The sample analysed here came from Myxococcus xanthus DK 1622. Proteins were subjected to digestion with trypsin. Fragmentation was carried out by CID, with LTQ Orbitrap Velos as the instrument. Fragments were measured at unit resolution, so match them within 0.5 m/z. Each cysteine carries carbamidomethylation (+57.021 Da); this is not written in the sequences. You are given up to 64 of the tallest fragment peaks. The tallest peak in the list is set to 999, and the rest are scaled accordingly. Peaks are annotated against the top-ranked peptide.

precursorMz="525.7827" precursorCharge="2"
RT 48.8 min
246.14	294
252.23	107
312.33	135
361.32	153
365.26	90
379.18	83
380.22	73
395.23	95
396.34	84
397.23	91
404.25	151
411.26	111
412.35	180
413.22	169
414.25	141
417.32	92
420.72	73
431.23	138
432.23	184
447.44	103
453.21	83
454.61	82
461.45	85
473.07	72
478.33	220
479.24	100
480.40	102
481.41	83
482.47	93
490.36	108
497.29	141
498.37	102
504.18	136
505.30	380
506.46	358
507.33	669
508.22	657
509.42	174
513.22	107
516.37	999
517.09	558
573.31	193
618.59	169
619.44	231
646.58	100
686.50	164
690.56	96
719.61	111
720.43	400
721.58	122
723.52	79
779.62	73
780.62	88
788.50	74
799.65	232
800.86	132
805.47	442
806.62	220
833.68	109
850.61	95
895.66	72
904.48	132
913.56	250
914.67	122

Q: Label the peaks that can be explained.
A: 246.14 y2 +VK, 361.32 y3 +D, 573.31 y5 +PD, 686.50 y6 +I, 799.65 y7 +I, 913.56 y8 +N, 252.23 b2 +HN, 365.26 b3 +I, 478.33 b4 +I, 805.47 b7 +PDD, 904.48 b8 +V, 895.66 y8-18, 788.50 b7-17, 516.37 precursor-18^2, 806.62 b7+i, 914.67 y8+i

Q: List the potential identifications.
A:
* HNIIPDDVK (0.99)

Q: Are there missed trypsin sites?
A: There are none.

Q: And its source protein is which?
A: M20 (Carboxypeptidase Ss1) subfamily protein (MXAN_5097, Q1D272), residues 279 to 287.

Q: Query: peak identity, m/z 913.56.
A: That's y8 at m/z 913.56, in other words the last 8 residues (NIIPDDVK), charge 1+.

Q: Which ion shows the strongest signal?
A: The annotation at m/z 516.37 is precursor-18^2, which stands for the whole peptide after loss of water.